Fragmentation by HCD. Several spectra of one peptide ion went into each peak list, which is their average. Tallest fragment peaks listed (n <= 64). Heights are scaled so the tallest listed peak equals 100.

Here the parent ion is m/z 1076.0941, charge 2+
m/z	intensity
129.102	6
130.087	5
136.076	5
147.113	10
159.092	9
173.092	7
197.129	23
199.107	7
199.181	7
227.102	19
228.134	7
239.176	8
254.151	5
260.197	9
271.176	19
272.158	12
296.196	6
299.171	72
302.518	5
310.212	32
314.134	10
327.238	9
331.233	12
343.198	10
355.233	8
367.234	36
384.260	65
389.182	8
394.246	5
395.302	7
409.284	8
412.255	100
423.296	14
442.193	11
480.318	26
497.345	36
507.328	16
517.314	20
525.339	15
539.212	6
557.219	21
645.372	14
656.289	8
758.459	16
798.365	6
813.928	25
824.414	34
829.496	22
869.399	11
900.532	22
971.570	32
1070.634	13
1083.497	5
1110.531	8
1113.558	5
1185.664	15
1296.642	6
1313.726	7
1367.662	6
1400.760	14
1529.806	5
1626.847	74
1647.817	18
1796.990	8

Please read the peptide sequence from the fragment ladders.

Converting the precursor at m/z 1076.0941 (2+) to neutral mass gives 2150.174 Da.

Start at 19.018 (water plus a proton) and follow the y series from the C-terminus:
y1 147.113: +128.095 = K
y2 260.197: +113.084 = L/I
y3 331.233: +71.036 = A
y4 517.314: +186.081 = W
y5 645.372: +128.058 = Q
y6 758.459: +113.087 = L/I
y7 829.496: +71.037 = A
y8 900.532: +71.036 = A
y9 971.570: +71.038 = A
y10 1070.634: +99.064 = V
y11 1185.664: +115.030 = D
y12 1313.726: +128.062 = Q
y13 1400.760: +87.034 = S
y14 1529.806: +129.046 = E
y15 1626.847: +97.041 = P
Beyond the last y ion, up to the whole peptide (MH+): 524.33 = a gap, left open

The b-ion series, read from the N-terminus, with a start of 1.007 (one proton):
b? 355.233: +354.226 = a gap, left open
b? 412.255: +57.022 = G
b? 525.339: +113.084 = L/I

The steps fix (354.226 Da)GLPESQDVAAALQWALK, where a mass stands for residues that they leave open. Any L could be I.

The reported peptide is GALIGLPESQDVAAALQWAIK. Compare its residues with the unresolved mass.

354.226: GALI, 354.227 by calculation
The peptide's calculated mass is 2150.174 Da.

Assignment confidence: confident, 99%
Annotation:
y(1)-18: 129.102
y(1)-17: 130.087
y(1): 147.113
W immonium: 159.092
internal PE-28: 199.107
internal PE: 227.102
y(2): 260.197
internal PES: 314.134
a(4): 327.238
y(3): 331.233
b(4): 355.233
a(5): 384.260
b(5)-18: 394.246
b(5): 412.255
internal PESQ: 442.193
a(6): 497.345
b(6)-18: 507.328
y(4): 517.314
b(6): 525.339
internal PESQD: 557.219
y(5): 645.372
internal PESQDV: 656.289
y(6): 758.459
y(15)(2+): 813.928
y(7): 829.496
y(8): 900.532
y(9): 971.570
y(10): 1070.634
y(11): 1185.664
y(12): 1313.726
y(13): 1400.760
y(14): 1529.806
y(15): 1626.847